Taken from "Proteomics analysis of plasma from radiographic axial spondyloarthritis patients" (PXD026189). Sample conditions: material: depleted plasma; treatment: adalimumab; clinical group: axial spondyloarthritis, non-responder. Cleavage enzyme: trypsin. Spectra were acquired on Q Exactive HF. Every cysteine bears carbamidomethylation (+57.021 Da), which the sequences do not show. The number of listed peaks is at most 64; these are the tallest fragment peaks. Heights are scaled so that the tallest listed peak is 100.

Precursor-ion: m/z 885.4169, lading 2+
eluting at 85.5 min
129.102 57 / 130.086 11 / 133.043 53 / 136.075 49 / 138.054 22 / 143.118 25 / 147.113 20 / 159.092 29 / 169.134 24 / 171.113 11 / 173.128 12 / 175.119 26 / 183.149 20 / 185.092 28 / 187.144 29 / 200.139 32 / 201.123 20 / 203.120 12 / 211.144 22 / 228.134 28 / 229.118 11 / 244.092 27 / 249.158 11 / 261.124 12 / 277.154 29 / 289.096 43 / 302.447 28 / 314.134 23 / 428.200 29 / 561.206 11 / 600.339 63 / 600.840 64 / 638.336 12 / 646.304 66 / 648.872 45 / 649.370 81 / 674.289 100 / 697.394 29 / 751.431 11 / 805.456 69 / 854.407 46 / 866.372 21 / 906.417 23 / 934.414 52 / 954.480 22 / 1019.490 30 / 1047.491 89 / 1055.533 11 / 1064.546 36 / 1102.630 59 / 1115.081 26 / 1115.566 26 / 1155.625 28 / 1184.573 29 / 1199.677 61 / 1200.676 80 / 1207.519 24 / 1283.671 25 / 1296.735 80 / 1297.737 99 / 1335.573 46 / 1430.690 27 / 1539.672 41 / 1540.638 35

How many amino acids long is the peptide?
Number of residues: 14.

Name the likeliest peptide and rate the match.
CRDQ[Deamidated]LPYICQFGIV, 95%

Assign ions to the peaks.
b4	561.21
b5	674.29
b7	934.41
b8	1047.49
b9	1207.52
b10	1335.57
b12	1539.67
a1	133.04
a7	906.42
a8	1019.49
imm(Y)	136.08

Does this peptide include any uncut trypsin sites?
Cleavage did not occur after R2; the total is 1.

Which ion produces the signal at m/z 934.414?
m/z 934.414 is due to b7, that is, the first 7 residues (CRDQLPY), charge 1+.